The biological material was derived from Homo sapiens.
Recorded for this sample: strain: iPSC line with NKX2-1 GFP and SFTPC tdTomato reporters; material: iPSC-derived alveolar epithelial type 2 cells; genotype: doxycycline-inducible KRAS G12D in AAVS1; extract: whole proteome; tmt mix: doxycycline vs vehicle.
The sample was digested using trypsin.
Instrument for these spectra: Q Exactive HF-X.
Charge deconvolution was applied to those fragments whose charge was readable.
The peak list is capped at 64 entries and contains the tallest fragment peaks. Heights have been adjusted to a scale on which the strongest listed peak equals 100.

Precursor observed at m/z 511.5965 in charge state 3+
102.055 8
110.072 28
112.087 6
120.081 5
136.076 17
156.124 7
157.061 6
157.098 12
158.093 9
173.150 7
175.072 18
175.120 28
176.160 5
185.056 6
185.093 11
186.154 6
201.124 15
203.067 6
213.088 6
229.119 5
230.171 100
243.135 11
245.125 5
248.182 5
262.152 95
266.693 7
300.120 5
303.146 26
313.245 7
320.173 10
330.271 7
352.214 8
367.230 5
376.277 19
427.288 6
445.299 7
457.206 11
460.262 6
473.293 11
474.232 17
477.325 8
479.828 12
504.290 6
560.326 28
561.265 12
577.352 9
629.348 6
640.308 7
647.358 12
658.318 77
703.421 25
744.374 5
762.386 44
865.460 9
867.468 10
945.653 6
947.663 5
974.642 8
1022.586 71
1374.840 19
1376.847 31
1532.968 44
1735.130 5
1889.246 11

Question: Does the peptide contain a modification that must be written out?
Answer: Yes. To report: a TMT 6/10/11-plex tag on K4.

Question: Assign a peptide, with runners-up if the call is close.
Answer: DSSK(+229.16)DLPSPDSR (0.95)

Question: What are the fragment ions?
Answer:
175.12	y1 +R
262.15	y2 +S
474.23	y4 +PD
561.27	y5 +S
658.32	y6 +P
203.07	b2 +DS
647.36	b4 +SK(+229.16)
762.39	b5 +D
158.09	y1-NH3
245.13	y2-NH3
457.21	y4-NH3
640.31	y6-H2O
185.06	b2-H2O
629.35	b4-H2O
744.37	b5-H2O
175.07	a2
300.12	internal-SPD
560.33	internal-SK(+229.16)D
112.09	Imm-R-NH3
230.17	tag ion